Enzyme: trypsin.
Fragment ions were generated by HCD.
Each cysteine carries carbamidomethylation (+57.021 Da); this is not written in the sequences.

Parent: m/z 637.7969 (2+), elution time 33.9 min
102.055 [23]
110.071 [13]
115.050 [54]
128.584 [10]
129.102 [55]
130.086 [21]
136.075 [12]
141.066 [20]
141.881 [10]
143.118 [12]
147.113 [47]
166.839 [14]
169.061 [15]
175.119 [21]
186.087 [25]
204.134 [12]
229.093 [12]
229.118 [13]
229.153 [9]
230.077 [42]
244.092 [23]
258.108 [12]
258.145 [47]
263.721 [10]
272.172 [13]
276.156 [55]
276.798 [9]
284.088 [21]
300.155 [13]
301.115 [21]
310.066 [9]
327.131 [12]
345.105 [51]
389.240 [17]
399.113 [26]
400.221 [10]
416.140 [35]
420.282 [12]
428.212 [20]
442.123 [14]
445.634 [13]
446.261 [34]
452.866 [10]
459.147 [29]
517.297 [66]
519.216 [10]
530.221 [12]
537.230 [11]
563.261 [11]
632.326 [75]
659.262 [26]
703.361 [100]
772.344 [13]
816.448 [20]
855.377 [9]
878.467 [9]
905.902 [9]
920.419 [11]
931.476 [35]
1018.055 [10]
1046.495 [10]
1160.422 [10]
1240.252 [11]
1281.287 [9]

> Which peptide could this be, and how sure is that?
[+43.0058]-ANDDLADAGLEK (secure, 99%)

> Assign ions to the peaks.
147.113 y1
276.156 y2
389.240 y3
446.261 y4
517.297 y5
632.326 y6
703.361 y7
816.448 y8
931.476 y9
1046.495 y10
115.050 b1
229.093 b2
459.147 b4
129.102 y1-H2O
130.086 y1-NH3
258.145 y2-H2O
442.123 b4-NH3
229.118 int. DL
230.077 int. ND
244.092 int. DAG
258.108 int. ADA
300.155 int. DLA
345.105 int. NDD
102.055 immonium E

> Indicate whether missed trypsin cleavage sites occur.
None present.

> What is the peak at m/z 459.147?
That peak, m/z 459.147, is b4: the first 4 residues (ANDD), charge 1+.

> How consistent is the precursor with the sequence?
Compared with the calculated m/z (637.7966), the error amounts to +0.5 ppm.

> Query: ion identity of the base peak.
m/z 703.361, ion y7, the last 7 residues (ADAGLEK), charge 1+.